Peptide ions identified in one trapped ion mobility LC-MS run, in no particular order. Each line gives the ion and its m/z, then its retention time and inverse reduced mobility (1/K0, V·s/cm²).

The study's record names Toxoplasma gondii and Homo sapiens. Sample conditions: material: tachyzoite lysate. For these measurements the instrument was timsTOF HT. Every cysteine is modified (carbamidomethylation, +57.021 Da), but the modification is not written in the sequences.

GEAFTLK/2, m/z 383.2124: 6.0 min, 1/K0 0.759